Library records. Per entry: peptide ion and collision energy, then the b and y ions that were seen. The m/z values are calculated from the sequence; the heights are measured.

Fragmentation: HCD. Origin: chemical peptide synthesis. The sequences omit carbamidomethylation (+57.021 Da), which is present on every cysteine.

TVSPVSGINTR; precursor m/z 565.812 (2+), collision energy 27
175.119 2 y1
288.155 2 b3
385.208 2 b4
390.210 2 y3
422.238 100 y8++
560.315 7 y5
647.347 35 y6
746.416 9 y7
843.468 96 y8

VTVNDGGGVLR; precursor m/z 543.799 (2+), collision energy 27
175.119 8 y1
201.123 51 b2
288.203 6 y2
300.192 2 b3
387.271 2 y3
394.206 6 y8++
414.235 4 b4
443.741 22 y9++
494.265 12 y10++
501.314 10 y5
529.262 7 b5
558.336 41 y6
673.363 40 y7
787.406 100 y8
886.474 67 y9
987.522 17 y10

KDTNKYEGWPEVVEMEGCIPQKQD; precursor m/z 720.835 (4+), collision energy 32
134.045 15 y1
244.129 5 b2
262.103 11 y2
308.158 64 y5++
364.701 2 y6++
390.198 31 y3
518.257 7 y4
559.270 4 b14+++
561.764 6 b9++
587.315 3 b5
610.291 4 b10++
615.310 100 y5
674.812 29 b11++
724.346 45 b12++
728.394 10 y6
773.880 25 b13++
838.402 50 b14++
879.421 6 b7
888.424 5 y7
903.922 13 b15++
936.442 3 b8
945.446 11 y8
968.443 4 b16++
996.954 3 b17++
1074.488 4 y9
1076.969 5 b18++
1122.521 15 b9

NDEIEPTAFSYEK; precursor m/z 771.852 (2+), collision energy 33
147.113 17 y1
230.077 79 b2
276.155 5 y2
359.120 100 b3
439.219 8 y3
471.732 6 y8++
472.204 13 b4
526.251 21 y4
601.246 5 b5
673.319 14 y5
744.356 12 y6
845.404 5 y7
942.457 89 y8
1071.499 38 y9
1184.583 17 y10
1313.626 6 y11

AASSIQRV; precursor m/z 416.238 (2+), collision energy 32
143.081 34 b2
230.114 5 b3
258.169 4 y4++
274.187 8 y2
301.685 1 y5++
402.246 44 y3
515.330 31 y4
602.362 42 y5
689.394 100 y6
760.431 12 y7

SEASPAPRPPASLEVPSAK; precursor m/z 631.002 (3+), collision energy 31
147.113 8 y1
217.082 49 b2
218.150 4 y2
288.119 23 b3
305.182 2 y3
375.151 9 b4
402.235 37 y4
501.303 7 y5
548.306 2 y11++
631.330 60 b13++
674.883 28 y13++
710.401 11 y14++
745.386 1 b15++
758.928 100 y15++
802.444 27 y16++
837.962 34 y17++

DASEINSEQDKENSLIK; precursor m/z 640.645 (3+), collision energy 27
147.113 14 y1
187.071 41 b2
260.197 7 y2
274.103 12 b3
403.146 8 b4
602.314 5 y10++
645.830 16 y11++
702.852 69 y12++
759.394 71 y13++
823.915 39 y14++
867.431 100 y15++

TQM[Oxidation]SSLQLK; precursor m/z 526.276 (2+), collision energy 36
147.113 42 y1
230.114 100 b2
260.197 47 y2
377.149 8 b3
388.255 30 y3
475.752 2 y8++
501.340 26 y4
551.213 2 b5
588.372 36 y5
675.404 94 y6
822.439 85 y7
950.498 3 y8